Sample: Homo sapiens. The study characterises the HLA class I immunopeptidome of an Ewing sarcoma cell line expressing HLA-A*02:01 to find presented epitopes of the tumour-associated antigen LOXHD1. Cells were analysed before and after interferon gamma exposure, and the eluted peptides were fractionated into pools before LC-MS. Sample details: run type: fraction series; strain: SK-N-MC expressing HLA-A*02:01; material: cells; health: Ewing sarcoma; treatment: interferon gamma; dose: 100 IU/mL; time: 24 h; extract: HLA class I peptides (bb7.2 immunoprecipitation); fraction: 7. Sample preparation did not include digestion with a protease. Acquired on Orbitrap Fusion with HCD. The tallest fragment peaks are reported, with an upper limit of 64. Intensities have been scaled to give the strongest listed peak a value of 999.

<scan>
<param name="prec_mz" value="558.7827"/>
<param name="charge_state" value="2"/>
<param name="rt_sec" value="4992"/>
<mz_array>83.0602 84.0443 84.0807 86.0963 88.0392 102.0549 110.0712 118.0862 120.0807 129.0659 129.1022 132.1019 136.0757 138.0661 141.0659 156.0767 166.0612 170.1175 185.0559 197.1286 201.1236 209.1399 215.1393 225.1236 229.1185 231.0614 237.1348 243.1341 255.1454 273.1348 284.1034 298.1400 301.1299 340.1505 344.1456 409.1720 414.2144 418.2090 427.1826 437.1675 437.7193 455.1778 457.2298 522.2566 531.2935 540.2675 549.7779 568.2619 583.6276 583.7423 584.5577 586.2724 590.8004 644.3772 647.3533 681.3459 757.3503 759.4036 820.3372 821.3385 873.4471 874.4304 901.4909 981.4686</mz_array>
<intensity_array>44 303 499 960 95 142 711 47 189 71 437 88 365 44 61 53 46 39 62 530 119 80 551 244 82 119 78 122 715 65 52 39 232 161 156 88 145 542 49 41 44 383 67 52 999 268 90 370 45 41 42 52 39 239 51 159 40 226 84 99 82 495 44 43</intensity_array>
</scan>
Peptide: ELDDILYHV
Estimated confidence: 0.99
Modifications: none | Elemental formula: C51H77N11O17 | Protein match: Rho GTPase-activating protein 7 (DLC1, Q96QB1) | Protein positions: 905-913 | Measured neutral mass: 1115.551 Da
Peak annotations: 118.0862 y1 +V | 255.1454 y2 +H | 418.2090 y3 +Y | 531.2935 y4 +L | 644.3772 y5 +I | 759.4036 y6 +D | 874.4304 y7 +D | 437.7193 y7++ | 243.1341 b2 +EL | 586.2724 b5 +DDI | 237.1348 y2-H2O | 225.1236 b2-H2O | 340.1505 b3-H2O | 455.1778 b4-H2O | 568.2619 b5-H2O | 681.3459 b6-H2O | 981.4686 b8-H2O | 102.0549 a1 | 215.1393 a2 | 549.7779 prec-H2O++ | 201.1236 internal LD-CO | 229.1185 internal LD | 231.0614 internal DD | 273.1348 internal YH-CO | 301.1299 internal YH | 344.1456 internal LDD | 414.2144 internal LYH | 457.2298 internal LDDI | 84.0443 immonium E-H2O | 86.0963 immonium L/I | 88.0392 immonium D | 110.0712 immonium H | 136.0757 immonium Y